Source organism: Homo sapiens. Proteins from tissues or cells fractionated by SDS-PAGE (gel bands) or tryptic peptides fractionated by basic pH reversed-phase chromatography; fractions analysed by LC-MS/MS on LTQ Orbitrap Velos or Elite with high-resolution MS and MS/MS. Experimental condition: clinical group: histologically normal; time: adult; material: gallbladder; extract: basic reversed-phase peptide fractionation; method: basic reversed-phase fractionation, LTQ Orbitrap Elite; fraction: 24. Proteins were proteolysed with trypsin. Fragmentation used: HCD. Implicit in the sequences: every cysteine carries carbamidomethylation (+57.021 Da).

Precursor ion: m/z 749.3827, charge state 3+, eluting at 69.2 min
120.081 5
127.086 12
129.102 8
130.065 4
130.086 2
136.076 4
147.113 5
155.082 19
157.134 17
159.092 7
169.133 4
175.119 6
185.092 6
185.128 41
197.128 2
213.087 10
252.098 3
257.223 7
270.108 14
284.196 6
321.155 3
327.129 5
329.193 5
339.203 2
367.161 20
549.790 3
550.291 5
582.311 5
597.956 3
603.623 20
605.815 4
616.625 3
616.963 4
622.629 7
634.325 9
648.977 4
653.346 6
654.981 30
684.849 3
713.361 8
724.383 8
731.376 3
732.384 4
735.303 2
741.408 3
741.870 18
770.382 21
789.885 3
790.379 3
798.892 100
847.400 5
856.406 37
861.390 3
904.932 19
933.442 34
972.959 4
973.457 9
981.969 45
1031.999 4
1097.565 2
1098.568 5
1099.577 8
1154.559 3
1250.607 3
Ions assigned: 175.119: y1 | 329.193: y3 | 741.408: y8 | 605.815: y11++ | 634.325: y12++ | 684.849: y13++ | 713.361: y14++ | 741.870: y15++ | 770.382: y16++ | 798.892: y17++ | 856.406: y18++ | 904.932: y19++ | 933.442: y20++ | 981.969: y21++ | 654.981: y21+++ | 185.128: b2 | 284.196: b3 | 582.311: y6-NH3 | 653.346: y7-NH3 | 724.383: y8-NH3 | 1250.607: y12-NH3 | 789.885: y17-H2O++ | 790.379: y17-NH3++ | 847.400: y18-H2O++ | 972.959: y21-H2O++ | 973.457: y21-NH3++ | 157.134: a2 | 127.086: int PG-CO | 155.082: int PG | 169.133: int VP-CO | 185.092: int PD-CO | 197.128: int VP | 213.087: int PD | 270.108: int GPD | 327.129: int GPDG | 367.161: int PGPD | 159.092: imm W
Proposed sequence: LAVPGPDGGGGTGPWWAAGGRGPR - confident, 99%
Modified residues: none
Theoretical neutral mass: 2245.1141 Da
Precursor error: +5.4 ppm
Share of listed intensity explained: 81%
Bond coverage: 15 of 23
Source protein: NAD(+) hydrolase SARM1 (SARM1, Q6SZW1)
Protein positions: 28-51
Measured neutral mass: 2245.126 Da
Residues the ladder does not order: L1-A2, P14-W16, A17-R21, G22-P23